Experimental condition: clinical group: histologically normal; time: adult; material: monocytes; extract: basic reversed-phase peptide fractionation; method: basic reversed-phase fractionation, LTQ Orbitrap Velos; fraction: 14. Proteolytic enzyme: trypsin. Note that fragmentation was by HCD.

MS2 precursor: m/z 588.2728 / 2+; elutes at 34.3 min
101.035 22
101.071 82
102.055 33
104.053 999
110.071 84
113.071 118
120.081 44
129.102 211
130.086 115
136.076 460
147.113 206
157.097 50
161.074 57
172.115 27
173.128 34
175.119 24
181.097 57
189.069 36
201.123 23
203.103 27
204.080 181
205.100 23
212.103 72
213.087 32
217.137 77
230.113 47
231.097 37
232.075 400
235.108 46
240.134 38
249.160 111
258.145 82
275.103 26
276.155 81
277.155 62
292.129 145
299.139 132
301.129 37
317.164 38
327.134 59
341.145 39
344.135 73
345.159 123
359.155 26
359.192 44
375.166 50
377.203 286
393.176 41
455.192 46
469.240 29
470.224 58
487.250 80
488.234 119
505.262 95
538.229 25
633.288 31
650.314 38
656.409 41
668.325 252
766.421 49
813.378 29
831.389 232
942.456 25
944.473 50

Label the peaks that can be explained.
y1 +K (147.113) | y2 +E (276.155) | y3 +T (377.203) | y4 +Q (505.262) | y5 +Y (668.325) | y6 +Y (831.389) | y7 +L (944.473) | b1 +[Carbamyl]-G (101.035) | b2 +M (232.075) | b3 +L (345.159) | y1-H2O (129.102) | y1-NH3 (130.086) | y2-H2O (258.145) | y3-H2O (359.192) | y4-H2O (487.250) | y4-NH3 (488.234) | y5-H2O (650.314) | y6-H2O (813.378) | a2 (204.080) | a3 (317.164) | int. TE-CO (203.103) | int. QT-H2O (212.103) | int. TE-H2O (213.087) | int. QT (230.113) | int. TE (231.097) | int. LY-CO (249.160) | int. LY (277.155) | int. YQ (292.129) | int. YY-CO (299.139) | int. YY (327.134) | int. QTE-H2O (341.145) | int. QTE (359.155) | int. YQT-H2O (375.166) | int. YQT (393.176) | int. YYQ (455.192) | Imm-Q (101.071) | Imm-E (102.055) | Imm-M (104.053) | Imm-Y (136.076)

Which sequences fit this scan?
#1 [Carbamyl]-GMLYYQTEK (0.99)

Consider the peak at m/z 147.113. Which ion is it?
Identity of m/z 147.113: y1 - the last residue (K), charge 1+.